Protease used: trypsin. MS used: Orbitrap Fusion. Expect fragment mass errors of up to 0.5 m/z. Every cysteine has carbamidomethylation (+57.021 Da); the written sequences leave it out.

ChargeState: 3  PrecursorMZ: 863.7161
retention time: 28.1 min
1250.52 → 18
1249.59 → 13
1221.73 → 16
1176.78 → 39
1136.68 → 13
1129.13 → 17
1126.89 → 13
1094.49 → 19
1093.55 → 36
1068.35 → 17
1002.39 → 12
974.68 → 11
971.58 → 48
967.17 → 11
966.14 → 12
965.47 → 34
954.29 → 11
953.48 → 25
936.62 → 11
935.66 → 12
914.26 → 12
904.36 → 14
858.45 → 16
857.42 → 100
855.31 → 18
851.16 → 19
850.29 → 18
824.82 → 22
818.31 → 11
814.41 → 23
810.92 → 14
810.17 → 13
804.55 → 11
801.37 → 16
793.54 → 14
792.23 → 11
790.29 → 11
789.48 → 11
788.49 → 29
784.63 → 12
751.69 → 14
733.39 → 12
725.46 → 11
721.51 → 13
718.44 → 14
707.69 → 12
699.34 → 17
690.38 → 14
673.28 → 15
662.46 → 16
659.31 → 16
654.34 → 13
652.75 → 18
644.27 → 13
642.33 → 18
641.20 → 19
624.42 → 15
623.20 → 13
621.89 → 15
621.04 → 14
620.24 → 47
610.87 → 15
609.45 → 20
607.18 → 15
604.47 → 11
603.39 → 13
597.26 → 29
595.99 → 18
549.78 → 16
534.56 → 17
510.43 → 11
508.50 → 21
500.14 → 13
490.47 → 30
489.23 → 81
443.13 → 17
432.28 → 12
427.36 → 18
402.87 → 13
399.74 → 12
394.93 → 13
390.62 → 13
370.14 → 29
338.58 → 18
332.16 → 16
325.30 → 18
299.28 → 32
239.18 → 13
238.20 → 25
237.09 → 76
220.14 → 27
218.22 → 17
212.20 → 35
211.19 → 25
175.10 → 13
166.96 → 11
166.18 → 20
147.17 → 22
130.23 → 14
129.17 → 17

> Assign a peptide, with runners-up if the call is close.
{"NPGTSTTPSQPNSAGVQDTEMGPCR": 0.99}

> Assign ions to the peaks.
175.10 is y1 | 212.20 is b2 | 370.14 is b4 | 432.28 is y3 | 489.23 is y4 | 620.24 is y5 | 659.31 is b7 | 699.34 is b15 2+ | 810.17 is y15 2+ | 850.29 is y7 | 953.48 is b10-H2O | 954.29 is b10-H2O isotope | 965.47 is y8 | 966.14 is y18 2+ | 971.58 is b10 | 1093.55 is y9 | 1094.49 is y9 isotope | 1249.59 is y11

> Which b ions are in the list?
b2, b4, b7, b10 and b15.

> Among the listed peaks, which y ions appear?
y1, y3, y4, y5, y7, y8, y9, y11, y15 and y18.

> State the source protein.
Insulin-like growth factor-binding protein 6 (IGFBP6, P24592), residues 140 to 164.